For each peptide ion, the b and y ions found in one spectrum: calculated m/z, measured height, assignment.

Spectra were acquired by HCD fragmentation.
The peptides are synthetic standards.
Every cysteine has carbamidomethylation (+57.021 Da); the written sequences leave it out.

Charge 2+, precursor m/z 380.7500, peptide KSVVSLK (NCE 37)
{147.113, 999} (y1)
{216.134, 54} (b2)
{260.197, 428} (y2)
{315.203, 71} (b3)
{347.229, 767} (y3)
{414.271, 54} (b4)
{446.297, 392} (y4)
{501.303, 54} (b5)
{545.366, 143} (y5)
{614.387, 54} (b6)
{632.398, 517} (y6)

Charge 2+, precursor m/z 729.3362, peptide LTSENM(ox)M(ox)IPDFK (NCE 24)
{147.113, 60} (y1)
{215.139, 130} (b2)
{294.181, 230} (y2)
{409.208, 40} (y3)
{431.214, 30} (b4)
{506.261, 999} (y4)
{514.233, 80} (y8++)
{545.257, 20} (b5)
{578.754, 20} (y9++)
{619.345, 60} (y5)
{622.270, 290} (y10++)
{672.794, 150} (y11++)
{692.292, 20} (b6)
{766.380, 70} (y6)
{839.327, 60} (b7)
{913.416, 60} (y7)
{952.411, 220} (b8)
{1027.459, 150} (y8)
{1156.501, 50} (y9)
{1164.491, 60} (b10)
{1243.533, 210} (y10)
{1311.560, 20} (b11)
{1344.581, 20} (y11)

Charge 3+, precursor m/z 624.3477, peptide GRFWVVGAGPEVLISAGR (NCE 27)
{175.119, 40} (y1)
{232.140, 81} (y2)
{252.150, 20} (y5++)
{303.178, 182} (y3)
{308.692, 20} (y6++)
{323.677, 20} (b5++)
{358.227, 10} (y7++)
{373.211, 20} (b6++)
{390.210, 726} (y4)
{401.722, 40} (b7++)
{437.240, 61} (b8++)
{465.751, 71} (b9++)
{471.274, 656} (y9++)
{499.785, 111} (y10++)
{503.294, 999} (y5)
{514.277, 30} (b10++)
{535.304, 20} (y11++)
{547.278, 71} (b4)
{563.814, 61} (y12++)
{578.799, 293} (b11++)
{613.349, 50} (y13++)
{616.378, 919} (y6)
{628.333, 262} (b12++)
{646.346, 262} (b5)
{684.875, 111} (b13++)
{715.446, 373} (y7)
{741.417, 20} (b14++)
{745.414, 313} (b6)
{784.933, 20} (b15++)
{802.436, 172} (b7)
{820.451, 20} (b16++)
{844.489, 111} (y8)
{873.473, 373} (b8)
{930.494, 616} (b9)
{941.541, 333} (y9)
{998.563, 182} (y10)
{1069.600, 20} (y11)
{1126.621, 131} (y12)
{1156.590, 202} (b11)
{1225.690, 20} (y13)
{1255.658, 101} (b12)
{1368.742, 40} (b13)

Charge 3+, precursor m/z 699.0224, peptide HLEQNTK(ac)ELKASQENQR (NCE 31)
{175.119, 30} (y1)
{251.150, 529} (b2)
{362.175, 100} (b6++)
{417.220, 40} (y3)
{447.227, 30} (b7++)
{480.746, 120} (y8++)
{511.749, 70} (b8++)
{537.289, 90} (y9++)
{546.263, 80} (y4)
{622.294, 30} (b5)
{667.857, 190} (b11++)
{674.322, 110} (y5)
{686.863, 40} (y11++)
{723.342, 90} (b6)
{737.386, 70} (y12++)
{761.354, 460} (y6)
{775.402, 30} (b13++)
{794.408, 90} (y13++)
{832.391, 759} (y7)
{858.437, 190} (y14++)
{893.448, 80} (b7)
{896.945, 20} (b15++)
{922.958, 999} (y15++)
{960.486, 340} (y8)
{979.500, 609} (y16++)
{1022.490, 270} (b8)
{1073.570, 140} (y9)
{1135.574, 210} (b9)
{1202.612, 120} (y10)

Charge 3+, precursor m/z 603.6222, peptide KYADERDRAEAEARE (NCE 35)
{148.060, 357} (y1)
{304.162, 59} (y2)
{375.199, 999} (y3)
{466.233, 916} (y8++)
{478.230, 464} (b4)
{504.241, 155} (y4)
{517.754, 285} (b8++)
{523.747, 226} (y9++)
{553.273, 83} (b9++)
{575.278, 714} (y5)
{601.797, 285} (y10++)
{607.272, 95} (b5)
{617.794, 321} (b10++)
{653.313, 83} (b11++)
{666.319, 821} (y11++)
{704.321, 571} (y6)
{717.834, 987} (b12++)
{723.832, 119} (y12++)
{753.353, 143} (b13++)
{759.351, 369} (y13++)
{763.373, 83} (b6)
{775.358, 428} (y7)
{840.882, 214} (y14++)
{878.400, 321} (b7)

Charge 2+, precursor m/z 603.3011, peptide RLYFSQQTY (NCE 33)
{182.081, 689} (y1)
{270.192, 100} (b2)
{283.129, 589} (y2)
{334.182, 50} (b5++)
{398.211, 30} (b6++)
{411.187, 30} (y3)
{433.256, 390} (b3)
{462.240, 40} (b7++)
{512.764, 80} (b8++)
{580.324, 809} (b4)
{667.356, 549} (b5)
{795.415, 999} (b6)
{923.473, 819} (b7)
{1024.521, 160} (b8)

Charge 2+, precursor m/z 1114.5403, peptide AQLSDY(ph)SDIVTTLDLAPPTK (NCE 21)
{200.103, 40} (b2)
{313.187, 80} (b3)
{400.219, 30} (b4)
{442.266, 999} (y4)
{513.303, 200} (y5)
{626.387, 40} (y6)
{741.414, 120} (y7)
{758.276, 30} (b6)
{845.308, 30} (b7)
{854.498, 110} (y8)
{955.546, 120} (y9)
{960.335, 40} (b8)
{1014.992, 210} (y18++)
{1056.594, 390} (y10)
{1073.419, 240} (b9)
{1155.662, 350} (y11)
{1172.487, 280} (b10)
{1268.746, 40} (y12)
{1273.535, 40} (b11)
{1383.773, 40} (y13)
{1470.805, 40} (y14)
{1715.778, 30} (b15)
{1786.815, 240} (b16)

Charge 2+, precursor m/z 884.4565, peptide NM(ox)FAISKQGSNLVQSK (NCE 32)
{147.113, 89} (y1)
{234.145, 400} (y2)
{262.086, 866} (b2)
{362.203, 466} (y3)
{409.154, 533} (b3)
{461.272, 244} (y4)
{480.191, 821} (b4)
{574.356, 67} (y5)
{588.323, 67} (y11++)
{593.275, 200} (b5)
{597.782, 67} (b11++)
{644.865, 67} (y12++)
{654.324, 133} (b12++)
{680.307, 44} (b6)
{688.399, 89} (y6)
{753.917, 289} (y14++)
{775.431, 67} (y7)
{808.402, 22} (b7)
{827.435, 89} (y15++)
{832.452, 444} (y8)
{936.461, 67} (b8)
{960.511, 377} (y9)
{993.482, 22} (b9)
{1088.606, 266} (y10)
{1175.638, 999} (y11)
{1194.557, 67} (b11)
{1288.722, 377} (y12)
{1307.641, 44} (b12)
{1359.759, 266} (y13)
{1406.710, 89} (b13)
{1506.828, 155} (y14)
{1534.768, 44} (b14)

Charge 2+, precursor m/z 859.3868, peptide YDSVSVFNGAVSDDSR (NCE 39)
{175.119, 150} (y1)
{262.151, 999} (y2)
{279.098, 500} (b2)
{366.130, 220} (b3)
{377.178, 260} (y3)
{492.205, 50} (y4)
{579.237, 140} (y5)
{678.305, 90} (y6)
{749.342, 70} (y7)
{806.364, 210} (y8)
{920.407, 200} (y9)
{1067.475, 360} (y10)
{1166.544, 120} (y11)
{1253.576, 210} (y12)
{1352.644, 20} (y13)
{1439.676, 20} (y14)

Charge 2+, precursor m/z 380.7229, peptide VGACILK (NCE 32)
{147.113, 130} (y1)
{157.097, 140} (b2)
{228.134, 10} (b3)
{260.197, 240} (y2)
{373.281, 100} (y3)
{388.165, 20} (b4)
{533.312, 130} (y4)
{604.349, 150} (y5)
{661.370, 999} (y6)

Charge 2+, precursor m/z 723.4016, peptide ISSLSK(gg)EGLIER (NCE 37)
{175.119, 440} (y1)
{201.123, 210} (b2)
{288.155, 100} (b3)
{304.162, 200} (y2)
{417.246, 140} (y3)
{523.285, 110} (y8++)
{530.330, 70} (y4)
{587.351, 679} (y5)
{716.394, 849} (y6)
{958.532, 400} (y7)
{1045.564, 999} (y8)
{1158.648, 190} (y9)
{1245.680, 250} (y10)
{1332.712, 230} (y11)

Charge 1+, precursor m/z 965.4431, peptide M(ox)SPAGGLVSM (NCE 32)
{235.075, 480} (b2)
{237.090, 100} (y2)
{332.127, 240} (b3)
{403.165, 320} (b4)
{460.186, 160} (b5)
{517.208, 240} (b6)
{630.292, 709} (b7)
{729.360, 450} (b8)
{731.376, 999} (y8)
{816.392, 100} (b9)
{818.408, 80} (y9)

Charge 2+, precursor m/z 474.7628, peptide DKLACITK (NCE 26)
{147.113, 300} (y1)
{244.129, 320} (b2)
{248.160, 130} (y2)
{357.213, 200} (b3)
{361.245, 40} (y3)
{417.249, 430} (y7++)
{428.250, 60} (b4)
{521.275, 160} (y4)
{588.281, 40} (b5)
{592.312, 659} (y5)
{701.365, 70} (b6)
{705.396, 999} (y6)
{802.413, 80} (b7)